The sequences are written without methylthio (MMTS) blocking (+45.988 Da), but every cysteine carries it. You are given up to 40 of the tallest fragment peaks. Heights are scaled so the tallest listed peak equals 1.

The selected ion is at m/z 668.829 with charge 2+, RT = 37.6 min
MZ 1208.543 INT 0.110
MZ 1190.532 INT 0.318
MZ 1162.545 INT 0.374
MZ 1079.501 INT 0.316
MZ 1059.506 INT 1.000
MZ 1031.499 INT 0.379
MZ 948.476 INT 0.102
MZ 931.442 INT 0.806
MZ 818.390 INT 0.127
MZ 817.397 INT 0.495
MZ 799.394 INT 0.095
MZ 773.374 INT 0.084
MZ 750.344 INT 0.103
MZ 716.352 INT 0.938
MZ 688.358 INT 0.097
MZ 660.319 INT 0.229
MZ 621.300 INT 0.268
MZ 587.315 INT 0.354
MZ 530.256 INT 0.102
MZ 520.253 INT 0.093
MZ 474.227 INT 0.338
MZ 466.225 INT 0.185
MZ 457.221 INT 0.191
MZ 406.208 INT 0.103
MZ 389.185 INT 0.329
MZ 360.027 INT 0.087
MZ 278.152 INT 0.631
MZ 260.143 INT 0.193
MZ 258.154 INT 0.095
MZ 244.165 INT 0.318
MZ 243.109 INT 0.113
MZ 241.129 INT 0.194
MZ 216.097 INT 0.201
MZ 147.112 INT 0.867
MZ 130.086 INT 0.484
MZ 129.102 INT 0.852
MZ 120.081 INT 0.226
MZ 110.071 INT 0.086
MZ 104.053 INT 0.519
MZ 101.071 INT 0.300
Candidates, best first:
1. TRSELETNQMK | 0.99
Modifications: none
From protein: ABC transporter ATP-binding protein ARB1 (ARB1, P40024)
Position in protein: 314-324
Residues the ladder does not order: T1-R2, S3-E4
Ion assignments:
1059.506	b9
716.352	b6
147.112	y1
129.102	y1-H2O
931.442	b8
278.152	y2
104.053	immonium M
817.397	b7
130.086	y1-NH3
1162.545	a10
587.315	b5
474.227	b4
389.185	y3-NH3
1190.532	b10
1079.501	y9
101.071	immonium Q
621.300	y5
660.319	p-NH3 2+
216.097	internal-TN
241.129	b2-NH3
260.143	y2-H2O
457.221	b8-H2O 2+
466.225	b8 2+
243.109	internal-NQ
750.344	y6
406.208	y3
530.256	b9 2+
688.358	a6
799.394	b7-H2O
258.154	b2
520.253	y4

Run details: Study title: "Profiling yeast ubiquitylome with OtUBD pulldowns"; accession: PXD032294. Organism(s): Saccharomyces cerevisiae. Recorded for this sample: material: whole cell lysate, affinity pulldown eluate; medium: YPD; time: mid-exponential phase. Enzyme used for proteolysis: trypsin. Spectrometer: Q Exactive.